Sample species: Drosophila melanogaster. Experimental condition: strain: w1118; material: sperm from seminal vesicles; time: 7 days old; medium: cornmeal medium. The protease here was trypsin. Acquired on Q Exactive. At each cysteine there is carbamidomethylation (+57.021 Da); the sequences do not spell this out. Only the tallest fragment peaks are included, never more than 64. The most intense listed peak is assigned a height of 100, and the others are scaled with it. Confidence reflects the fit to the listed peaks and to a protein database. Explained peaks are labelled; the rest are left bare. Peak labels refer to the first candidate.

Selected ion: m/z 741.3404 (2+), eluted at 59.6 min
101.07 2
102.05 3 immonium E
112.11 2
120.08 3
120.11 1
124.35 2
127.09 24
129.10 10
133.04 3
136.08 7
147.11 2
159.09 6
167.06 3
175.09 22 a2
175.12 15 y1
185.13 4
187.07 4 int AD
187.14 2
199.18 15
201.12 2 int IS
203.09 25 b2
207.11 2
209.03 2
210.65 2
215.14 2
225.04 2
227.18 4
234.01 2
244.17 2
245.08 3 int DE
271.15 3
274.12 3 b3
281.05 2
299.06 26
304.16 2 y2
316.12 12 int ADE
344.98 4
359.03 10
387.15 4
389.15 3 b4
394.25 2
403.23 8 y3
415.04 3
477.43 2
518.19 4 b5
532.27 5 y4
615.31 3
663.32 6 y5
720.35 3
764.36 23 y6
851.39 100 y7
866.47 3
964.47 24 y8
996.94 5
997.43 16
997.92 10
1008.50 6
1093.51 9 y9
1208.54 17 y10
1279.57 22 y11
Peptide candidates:
#1 AMADEISTMEVER, probability 90%
Modified residues: none | Chemical formula: C59H100N16O24S2 | Share of listed intensity explained: 60% | Cleavages seen: 11 of 12 | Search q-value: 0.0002 | Source protein: Tektin (Tektin-A, Q9V3M9) | Organism: Drosophila melanogaster | Precursor neutral mass: 1480.666 Da | Residues whose order the peaks leave open: A1-M2